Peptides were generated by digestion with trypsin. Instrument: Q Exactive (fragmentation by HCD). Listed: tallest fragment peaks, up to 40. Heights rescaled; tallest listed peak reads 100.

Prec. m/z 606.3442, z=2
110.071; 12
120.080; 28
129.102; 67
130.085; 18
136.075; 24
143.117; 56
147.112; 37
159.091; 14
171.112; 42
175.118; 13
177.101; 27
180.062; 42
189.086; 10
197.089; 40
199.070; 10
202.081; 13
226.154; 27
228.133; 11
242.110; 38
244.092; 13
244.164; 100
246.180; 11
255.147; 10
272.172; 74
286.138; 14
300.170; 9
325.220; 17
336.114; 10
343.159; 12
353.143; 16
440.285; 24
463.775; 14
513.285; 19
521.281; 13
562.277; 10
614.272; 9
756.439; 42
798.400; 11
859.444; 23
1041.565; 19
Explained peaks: 147.11 -> y1, 244.16 -> y2, 440.29 -> y4, 756.44 -> y7, 463.78 -> y9^2, 1041.57 -> y10, 171.11 -> b2, 286.14 -> b3, 343.16 -> b4, 129.10 -> y1-H2O, 130.09 -> y1-NH3, 226.15 -> y2-H2O, 325.22 -> y3-H2O, 143.12 -> a2, 228.13 -> int(GLG), 244.09 -> int(ADG)
Possible sequences:
1) VADGLGMKPVPK, confident, 99%
PTMs: none | Monoisotopic mass: 1210.6744 Da | Mass error: -0.4 ppm | Bond coverage: 7 of 11 | Precursor neutral mass: 1210.674 Da | Residues the ladder does not order: V1-A2, G6-K8, P9-V10